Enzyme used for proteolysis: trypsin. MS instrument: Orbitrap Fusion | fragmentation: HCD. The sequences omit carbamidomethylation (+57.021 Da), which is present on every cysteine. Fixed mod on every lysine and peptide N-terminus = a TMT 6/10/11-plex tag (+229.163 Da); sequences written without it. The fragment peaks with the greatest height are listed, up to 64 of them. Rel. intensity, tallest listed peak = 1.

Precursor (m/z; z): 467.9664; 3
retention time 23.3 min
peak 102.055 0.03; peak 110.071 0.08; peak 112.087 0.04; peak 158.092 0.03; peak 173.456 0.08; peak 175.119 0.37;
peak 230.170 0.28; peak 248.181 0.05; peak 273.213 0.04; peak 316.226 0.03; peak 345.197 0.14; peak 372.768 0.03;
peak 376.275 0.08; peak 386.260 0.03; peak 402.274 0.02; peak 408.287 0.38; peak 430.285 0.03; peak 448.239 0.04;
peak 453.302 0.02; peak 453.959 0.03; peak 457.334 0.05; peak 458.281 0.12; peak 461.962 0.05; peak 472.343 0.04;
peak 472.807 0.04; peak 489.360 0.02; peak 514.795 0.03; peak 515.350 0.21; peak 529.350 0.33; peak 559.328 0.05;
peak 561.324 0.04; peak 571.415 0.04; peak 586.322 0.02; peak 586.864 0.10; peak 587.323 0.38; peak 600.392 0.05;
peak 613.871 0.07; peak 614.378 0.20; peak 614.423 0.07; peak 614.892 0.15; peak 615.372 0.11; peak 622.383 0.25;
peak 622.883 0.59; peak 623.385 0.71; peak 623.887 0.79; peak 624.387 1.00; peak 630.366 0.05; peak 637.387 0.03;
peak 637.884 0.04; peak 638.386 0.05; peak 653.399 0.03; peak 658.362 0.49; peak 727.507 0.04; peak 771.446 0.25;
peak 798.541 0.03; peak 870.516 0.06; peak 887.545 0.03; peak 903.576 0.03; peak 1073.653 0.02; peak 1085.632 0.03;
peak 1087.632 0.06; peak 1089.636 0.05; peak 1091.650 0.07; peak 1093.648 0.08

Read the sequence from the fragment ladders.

The neutral mass of the precursor (m/z 467.9664, 3+) is 1400.877 Da.

b series | from N-terminus | start H+ (1.007):
b1 345.197: +344.190 = D with the terminal +229.16
b2 458.281: +113.084 = L/I
b3 587.323: +129.042 = E
b4 658.362: +71.039 = A
b5 771.446: +113.084 = L/I
b6 870.516: +99.070 = V
The whole peptide (MH+ - H2O) lies 513.36 above the last b ion, matching possibly K(+229.16) + R

Putting the steps together: DLEALV[gap 513.36]. This is not a full sequence. L = Leu or Ile.

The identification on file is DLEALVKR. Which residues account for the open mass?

513.36 Da is K(+229.16)R, whose residues add up to 513.359.
Total: 1400.876 Da calculated, 1400.877 Da from the precursor.

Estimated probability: 99%
Matched peaks: 175.119 y1 +R | 316.226 y3++ +VK | 372.768 y4++ +L | 408.287 y5++ +A | 472.807 y6++ +E | 529.350 y7++ +L | 345.197 b1 +D | 458.281 b2 +L | 587.323 b3 +E | 658.362 b4 +A | 771.446 b5 +L | 870.516 b6 +V | 158.092 y1-NH3 | 515.350 y2-NH3 | 614.423 y3-NH3 | 727.507 y4-NH3 | 798.541 y5-NH3 | 430.285 a2 | 559.328 a3 | 630.366 a4 | 461.962 parent-H2O+++ | 102.055 immonium E | 112.087 immonium R-NH3 | 230.170 tag ion